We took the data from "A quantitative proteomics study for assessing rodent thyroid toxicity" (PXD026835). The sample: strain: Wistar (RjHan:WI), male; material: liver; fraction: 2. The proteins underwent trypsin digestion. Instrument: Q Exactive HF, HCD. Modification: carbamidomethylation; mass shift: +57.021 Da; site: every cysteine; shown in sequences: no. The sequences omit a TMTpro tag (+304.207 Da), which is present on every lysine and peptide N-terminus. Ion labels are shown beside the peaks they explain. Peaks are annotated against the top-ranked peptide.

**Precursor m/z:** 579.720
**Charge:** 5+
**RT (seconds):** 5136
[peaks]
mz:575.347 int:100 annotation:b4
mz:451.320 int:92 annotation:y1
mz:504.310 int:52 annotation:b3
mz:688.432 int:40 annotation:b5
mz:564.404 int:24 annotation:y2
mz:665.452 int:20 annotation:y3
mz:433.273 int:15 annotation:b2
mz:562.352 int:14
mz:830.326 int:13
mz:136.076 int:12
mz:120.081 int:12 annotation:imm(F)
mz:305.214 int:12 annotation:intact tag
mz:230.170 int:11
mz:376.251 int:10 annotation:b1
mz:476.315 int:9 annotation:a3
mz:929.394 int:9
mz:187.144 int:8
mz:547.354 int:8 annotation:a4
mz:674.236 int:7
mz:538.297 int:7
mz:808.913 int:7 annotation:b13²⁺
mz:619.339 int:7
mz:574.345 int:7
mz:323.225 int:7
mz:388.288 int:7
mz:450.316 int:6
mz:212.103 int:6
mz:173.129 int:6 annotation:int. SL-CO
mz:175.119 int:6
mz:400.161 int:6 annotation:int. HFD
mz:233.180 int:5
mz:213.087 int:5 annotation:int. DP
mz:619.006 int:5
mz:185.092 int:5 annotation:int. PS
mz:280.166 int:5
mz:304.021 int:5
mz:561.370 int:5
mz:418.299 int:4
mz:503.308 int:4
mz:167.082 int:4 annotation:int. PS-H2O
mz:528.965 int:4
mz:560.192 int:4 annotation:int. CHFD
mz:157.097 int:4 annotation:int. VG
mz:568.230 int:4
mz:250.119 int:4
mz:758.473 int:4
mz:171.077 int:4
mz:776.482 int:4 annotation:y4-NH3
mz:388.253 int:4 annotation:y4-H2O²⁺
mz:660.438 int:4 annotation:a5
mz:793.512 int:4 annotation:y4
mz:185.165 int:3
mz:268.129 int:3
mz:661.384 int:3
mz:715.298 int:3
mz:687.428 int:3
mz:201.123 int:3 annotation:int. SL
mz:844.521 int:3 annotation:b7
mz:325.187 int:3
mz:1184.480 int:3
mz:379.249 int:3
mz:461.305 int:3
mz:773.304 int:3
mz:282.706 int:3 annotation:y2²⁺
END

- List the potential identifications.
  AGAAIVGVNCHFDPSTSLQTIK
P(correct): 99%

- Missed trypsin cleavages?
  The peptide contains none.

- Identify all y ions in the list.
  y1, y2, y3 and y4.

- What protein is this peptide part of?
  Betaine--homocysteine S-methyltransferase 1 (Bhmt, O09171), residues 208 to 229; the same sequence is also encoded elsewhere (other genes: 1).